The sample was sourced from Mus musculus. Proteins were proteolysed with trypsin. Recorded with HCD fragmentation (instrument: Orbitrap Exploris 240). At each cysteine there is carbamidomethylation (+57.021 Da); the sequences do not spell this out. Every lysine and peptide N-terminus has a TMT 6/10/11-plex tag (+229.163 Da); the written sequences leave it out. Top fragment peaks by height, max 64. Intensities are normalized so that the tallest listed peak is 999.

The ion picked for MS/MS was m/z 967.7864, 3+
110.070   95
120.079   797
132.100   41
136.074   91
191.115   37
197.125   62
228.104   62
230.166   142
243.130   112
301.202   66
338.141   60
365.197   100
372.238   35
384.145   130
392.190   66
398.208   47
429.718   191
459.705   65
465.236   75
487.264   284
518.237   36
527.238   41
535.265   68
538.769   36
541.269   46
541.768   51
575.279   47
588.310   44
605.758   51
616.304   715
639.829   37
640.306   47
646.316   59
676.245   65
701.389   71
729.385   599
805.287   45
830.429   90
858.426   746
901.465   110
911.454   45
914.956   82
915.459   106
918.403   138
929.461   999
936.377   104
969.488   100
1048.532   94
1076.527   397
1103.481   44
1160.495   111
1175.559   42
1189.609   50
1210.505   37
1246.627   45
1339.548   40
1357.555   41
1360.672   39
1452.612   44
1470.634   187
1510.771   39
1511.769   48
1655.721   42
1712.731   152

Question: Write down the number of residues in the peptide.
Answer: It contains 27 residues.

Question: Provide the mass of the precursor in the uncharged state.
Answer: Using (m/z − 1.00728) × 3, the mass is 2900.337 Da.

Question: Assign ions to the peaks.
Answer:
ion	m/z
y1+ +L	132.10
y9+	936.38
y14+	1470.63
y17+ +GGA	1655.72
y18+ +G	1712.73
b1+ +A	301.20
b2+ +A	372.24
b3+ +D	487.26
b4+ +E	616.30
b5+ +L	729.39
b6+ +E	858.43
b7+ +A	929.46
b8+ +F	1076.53
b9+ +L	1189.61
b10+ +G	1246.63
b12+ +GG	1360.67
b17++	914.96
y2-H2O+	243.13
y14-H2O+	1452.61
b7-H2O+	911.45
a4+	588.31
a5+	701.39
a6+	830.43
a7+	901.47
a8+	1048.53
PGGGD internal	384.15
PGSR internal	398.21
PGSRH internal	535.27
Imm-H	110.07
Imm-F	120.08
Imm-Y	136.07
cleaved tag	230.17
b17++ isotope	915.46

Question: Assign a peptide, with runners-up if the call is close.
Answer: {"AADELEAFLGGGAPGSRHPGGGDYEEL": "near certain, 99%"}